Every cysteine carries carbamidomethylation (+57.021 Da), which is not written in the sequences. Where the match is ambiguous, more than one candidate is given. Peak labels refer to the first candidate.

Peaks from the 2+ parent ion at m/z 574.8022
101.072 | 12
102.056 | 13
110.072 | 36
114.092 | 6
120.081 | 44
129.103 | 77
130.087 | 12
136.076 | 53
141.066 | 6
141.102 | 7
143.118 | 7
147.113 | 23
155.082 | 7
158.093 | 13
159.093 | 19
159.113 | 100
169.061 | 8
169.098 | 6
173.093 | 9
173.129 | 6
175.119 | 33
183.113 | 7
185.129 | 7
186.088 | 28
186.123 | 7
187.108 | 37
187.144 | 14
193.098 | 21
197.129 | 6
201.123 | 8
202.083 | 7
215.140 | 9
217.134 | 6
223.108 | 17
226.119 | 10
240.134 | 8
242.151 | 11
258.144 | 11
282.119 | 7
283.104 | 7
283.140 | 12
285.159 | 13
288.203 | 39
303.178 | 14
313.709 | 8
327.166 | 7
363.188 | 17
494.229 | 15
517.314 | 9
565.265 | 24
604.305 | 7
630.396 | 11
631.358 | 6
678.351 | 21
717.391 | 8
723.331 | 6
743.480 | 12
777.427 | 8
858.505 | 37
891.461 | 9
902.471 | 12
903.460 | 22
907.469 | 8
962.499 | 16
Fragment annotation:
Imm-E: 102.056
y1-H2O: 129.103
y1-NH3: 130.087
y1: 147.113
a2: 159.113
b2-H2O: 169.098
b2: 187.108
b3-H2O: 240.134
b3: 258.144
y5²⁺: 283.140
y3: 363.188
y4: 494.229
y5: 565.265
y6: 678.351
y8: 891.461
y9: 962.499
Candidate sequences:
#1 SVANVIAMSEK (confidence 99%)
Elemental formula: C48H85N13O17S
Error: -0.8 ppm
Bonds covered: 7 of 10
Protein match: ATP-dependent RNA helicase rok1 (drh-16, Q7SFC8)
Residues: 667-677
Neutral mass: 1147.590 Da
Order not shown by the fragments: S1-V2, N4-V5, S9-E10

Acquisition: Species sampled: Neurospora crassa. Sample conditions: strain: FGSC 2489; genotype: wild type; medium: Vogel's salts, pre-grown on 2% sucrose; treatment: D-galacturonic acid + L-rhamnose; dose: 1 mM each; time: 2 minute. Digestion enzyme: trypsin. Acquisition was done on Q Exactive.